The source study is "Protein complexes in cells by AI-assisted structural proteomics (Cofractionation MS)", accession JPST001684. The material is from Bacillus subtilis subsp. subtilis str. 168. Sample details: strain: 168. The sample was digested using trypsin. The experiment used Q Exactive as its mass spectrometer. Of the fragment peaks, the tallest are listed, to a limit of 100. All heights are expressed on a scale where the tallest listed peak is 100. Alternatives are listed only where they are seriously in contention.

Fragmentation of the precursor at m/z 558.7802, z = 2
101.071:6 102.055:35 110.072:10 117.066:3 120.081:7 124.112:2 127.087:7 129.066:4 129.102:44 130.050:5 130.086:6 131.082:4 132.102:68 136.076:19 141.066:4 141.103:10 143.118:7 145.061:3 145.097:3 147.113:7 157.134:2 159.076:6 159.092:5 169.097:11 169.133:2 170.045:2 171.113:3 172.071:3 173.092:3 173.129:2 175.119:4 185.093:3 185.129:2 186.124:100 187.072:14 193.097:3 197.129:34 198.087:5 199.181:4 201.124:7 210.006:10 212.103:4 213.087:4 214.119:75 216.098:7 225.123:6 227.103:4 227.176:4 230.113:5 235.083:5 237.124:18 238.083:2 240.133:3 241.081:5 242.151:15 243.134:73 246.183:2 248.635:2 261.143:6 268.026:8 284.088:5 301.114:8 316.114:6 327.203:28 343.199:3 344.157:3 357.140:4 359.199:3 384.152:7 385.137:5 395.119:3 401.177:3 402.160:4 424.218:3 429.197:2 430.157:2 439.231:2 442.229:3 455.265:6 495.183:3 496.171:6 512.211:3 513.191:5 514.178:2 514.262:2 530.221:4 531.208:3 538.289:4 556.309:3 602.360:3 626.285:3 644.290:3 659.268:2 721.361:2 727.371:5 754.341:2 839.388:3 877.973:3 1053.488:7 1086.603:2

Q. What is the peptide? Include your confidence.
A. NVIQTNGEEL
Conf.: 99%
Lower-ranked matches: -

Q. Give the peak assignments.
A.
| m/z | ion |
|---|---|
| 132.10 | y1 |
| 261.14 | y2 |
| 214.12 | b2 |
| 327.20 | b3 |
| 455.27 | b4 |
| 556.31 | b5 |
| 727.37 | b7 |
| 243.13 | y2-18 |
| 429.20 | y4-18 |
| 644.29 | y6-18 |
| 839.39 | b8-17 |
| 186.12 | a2 |
| 159.08 | internal GE-28 |
| 172.07 | internal NG |
| 187.07 | internal GE |
| 198.09 | internal TN-18 |
| 212.10 | internal QT-18 |
| 216.10 | internal TN |
| 230.11 | internal QT |
| 242.15 | internal IQ |
| 301.11 | internal NGE |
| 316.11 | internal GEE |
| 343.20 | internal IQT |
| 344.16 | internal QTN |
| 401.18 | internal QTNG |
| 402.16 | internal TNGE |
| 430.16 | internal NGEE |
| 101.07 | immonium Q |
| 102.06 | immonium E |

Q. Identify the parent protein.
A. Aryl-phospho-beta-D-glucosidase BglA (bglA, P42973), residues 470 to 479.

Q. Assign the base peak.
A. What appears at m/z 186.124 is a2, namely the first 2 residues (NV), charge 1+, minus CO.

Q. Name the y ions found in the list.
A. y1 and y2.

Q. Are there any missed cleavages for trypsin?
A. The peptide contains none.